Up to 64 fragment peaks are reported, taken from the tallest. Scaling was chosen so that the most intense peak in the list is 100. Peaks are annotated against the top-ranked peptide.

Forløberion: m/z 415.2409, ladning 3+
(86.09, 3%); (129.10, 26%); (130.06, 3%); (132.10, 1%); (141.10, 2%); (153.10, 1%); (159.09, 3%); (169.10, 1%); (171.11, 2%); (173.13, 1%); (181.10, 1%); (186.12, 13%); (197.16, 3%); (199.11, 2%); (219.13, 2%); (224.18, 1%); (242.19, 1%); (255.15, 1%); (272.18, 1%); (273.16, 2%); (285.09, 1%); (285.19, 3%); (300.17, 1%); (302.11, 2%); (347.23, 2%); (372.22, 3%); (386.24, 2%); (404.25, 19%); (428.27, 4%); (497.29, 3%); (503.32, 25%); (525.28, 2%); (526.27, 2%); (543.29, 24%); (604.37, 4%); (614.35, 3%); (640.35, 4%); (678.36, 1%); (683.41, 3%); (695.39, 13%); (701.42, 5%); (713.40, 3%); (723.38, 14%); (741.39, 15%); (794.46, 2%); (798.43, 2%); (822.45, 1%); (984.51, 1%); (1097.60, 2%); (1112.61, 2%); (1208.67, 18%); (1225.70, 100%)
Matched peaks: 132.10: y_1; 219.13: y_2; 347.23: y_3; 404.25: y_4; 503.32: y_5; 604.37: y_6; 701.42: y_7; 242.19: b_2; 428.27: b_3; 543.29: b_4; 640.35: b_5; 741.39: b_6; 1112.61: b_10; 386.24: y_4-H2O; 683.41: y_7-H2O; 798.43: y_8-H2O; 984.51: y_9-H2O; 1097.60: y_10-H2O; 224.18: b_2-H2O; 525.28: b_4-H2O; 526.27: b_4-NH3; 723.38: b_6-H2O; 822.45: b_7-H2O; 713.40: a_6; 171.11: PT-CO internal; 181.10: PT-H2O internal; 186.12: GK internal; 199.11: PT internal; 255.15: GKS-H2O internal; 272.18: LW-CO internal; 273.16: GKS internal; 285.19: VGK internal; 300.17: LW internal; 302.11: WD internal; 372.22: VGKS internal; 86.09: imm. L/I; 159.09: imm. W
Proposed sequence: KLWDPTVGKSL
How sure: secure, 99%
Modifications: none | Molecular formula: C58H94N14O16 | Theoretical neutral mass: 1242.6972 Da | Precursor mass error: +2.9 ppm | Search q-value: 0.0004 | Species: Homo sapiens | Order not fixed by the main ion series: K1-L2

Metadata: The material is from Homo sapiens. Sample conditions: run type: fraction series; strain: SK-N-MC expressing HLA-A*02:01; material: cells; health: Ewing sarcoma; treatment: untreated; extract: HLA class I peptides (bb7.2 immunoprecipitation); fraction: 2. Was there a digestion step? No, the peptides were measured without protease treatment. The instrument was Orbitrap Fusion.